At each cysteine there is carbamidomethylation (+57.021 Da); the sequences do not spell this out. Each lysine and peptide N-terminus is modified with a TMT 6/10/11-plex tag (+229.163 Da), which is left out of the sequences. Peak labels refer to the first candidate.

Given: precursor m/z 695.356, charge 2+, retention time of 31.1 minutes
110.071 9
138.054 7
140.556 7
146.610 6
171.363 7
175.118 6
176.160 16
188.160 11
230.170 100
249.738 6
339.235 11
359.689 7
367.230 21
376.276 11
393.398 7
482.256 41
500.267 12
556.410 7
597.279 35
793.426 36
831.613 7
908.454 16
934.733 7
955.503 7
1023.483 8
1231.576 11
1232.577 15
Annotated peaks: y1 +K = 376.276, y6 = 793.426, y7 +N[Deamidated] = 908.454, y8 +D = 1023.483, b1 +H = 367.230, b2 +D = 482.256, b3 +N[Deamidated] = 597.279, a1 = 339.235, imm(H) = 110.071, cleaved tag = 230.170
Proposed peptide: HDN[Deamidated]EGSGSK (0.98)
Mods: deamidation on N3
Bond coverage: 4 of 8
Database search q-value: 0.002
Measured neutral mass: 1388.697 Da
Order not shown by the fragments: E4-S8

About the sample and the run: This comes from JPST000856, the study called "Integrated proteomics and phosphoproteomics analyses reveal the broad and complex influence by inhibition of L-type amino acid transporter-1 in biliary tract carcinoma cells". The sample was prepared from Homo sapiens. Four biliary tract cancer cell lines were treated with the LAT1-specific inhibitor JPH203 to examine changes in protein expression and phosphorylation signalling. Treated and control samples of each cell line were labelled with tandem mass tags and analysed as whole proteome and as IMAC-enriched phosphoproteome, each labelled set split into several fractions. Conditions of this sample: strain: KKU-100; material: biliary tract cancer cells; extract: whole proteome. The protease used was trypsin. Mass spectrometer: Q Exactive.